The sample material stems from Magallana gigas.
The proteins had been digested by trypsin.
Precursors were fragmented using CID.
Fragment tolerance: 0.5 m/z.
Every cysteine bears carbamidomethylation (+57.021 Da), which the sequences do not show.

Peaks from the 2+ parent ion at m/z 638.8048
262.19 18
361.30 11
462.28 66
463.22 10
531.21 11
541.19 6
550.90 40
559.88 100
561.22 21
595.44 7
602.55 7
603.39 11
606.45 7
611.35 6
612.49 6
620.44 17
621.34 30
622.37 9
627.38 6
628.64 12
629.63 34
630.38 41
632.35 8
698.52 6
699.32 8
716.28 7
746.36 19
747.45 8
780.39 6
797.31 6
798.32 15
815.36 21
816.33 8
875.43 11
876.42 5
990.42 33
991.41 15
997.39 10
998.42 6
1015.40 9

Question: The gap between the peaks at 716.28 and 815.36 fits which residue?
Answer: The difference is 99.08, which corresponds to valine (V), residue mass 99.07.

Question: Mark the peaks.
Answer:
262.19	y2
361.30	y3
462.28	y4
561.22	y5
632.35	y6
746.36	y7
875.43	y8
990.42	y9
559.88	y10^2
595.44	y11^2
531.21	b5
716.28	b7
815.36	b8
1015.40	b10
550.90	y10-H2O^2
699.32	b7-NH3
797.31	b8-H2O
798.32	b8-NH3
997.39	b10-H2O
629.63	prec-H2O^2
463.22	y4 iso1
747.45	y7 iso1
816.33	b8 iso1
876.42	y8 iso1
991.41	y9 iso1

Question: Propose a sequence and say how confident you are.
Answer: SAQDENAVTVDK
Match confidence: 0.99
Close rivals: none found